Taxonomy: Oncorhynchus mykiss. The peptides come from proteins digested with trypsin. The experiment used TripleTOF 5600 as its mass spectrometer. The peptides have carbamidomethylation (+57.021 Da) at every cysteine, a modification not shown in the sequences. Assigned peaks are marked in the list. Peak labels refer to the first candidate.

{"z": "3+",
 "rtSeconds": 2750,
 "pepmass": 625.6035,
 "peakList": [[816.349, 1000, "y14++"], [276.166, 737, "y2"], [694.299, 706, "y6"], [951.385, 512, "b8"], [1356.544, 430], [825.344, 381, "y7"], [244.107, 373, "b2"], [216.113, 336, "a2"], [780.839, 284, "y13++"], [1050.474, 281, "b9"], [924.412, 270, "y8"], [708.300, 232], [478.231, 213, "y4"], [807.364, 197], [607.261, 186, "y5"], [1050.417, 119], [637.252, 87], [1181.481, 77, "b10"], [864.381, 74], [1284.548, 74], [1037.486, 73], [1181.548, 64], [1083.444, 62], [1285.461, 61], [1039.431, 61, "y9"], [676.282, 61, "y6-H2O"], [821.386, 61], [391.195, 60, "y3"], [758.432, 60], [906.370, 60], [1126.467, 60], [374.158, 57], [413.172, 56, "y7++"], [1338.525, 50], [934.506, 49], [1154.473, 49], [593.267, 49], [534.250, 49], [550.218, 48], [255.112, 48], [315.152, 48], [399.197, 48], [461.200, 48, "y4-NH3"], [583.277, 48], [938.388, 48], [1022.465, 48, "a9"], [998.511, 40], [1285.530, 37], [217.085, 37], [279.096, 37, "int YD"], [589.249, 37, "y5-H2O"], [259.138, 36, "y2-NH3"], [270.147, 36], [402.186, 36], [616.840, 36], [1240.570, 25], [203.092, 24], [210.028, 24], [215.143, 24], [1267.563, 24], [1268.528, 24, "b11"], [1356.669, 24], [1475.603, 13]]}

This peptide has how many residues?
The peptide has 16 residues.

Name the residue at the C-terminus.
Arginine, i.e. R.

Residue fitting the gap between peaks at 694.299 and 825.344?
A difference of 131.045 is observed; it matches methionine (M), residue mass 131.040.

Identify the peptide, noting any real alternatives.
* GWASDRYDVMSESDTR (99%)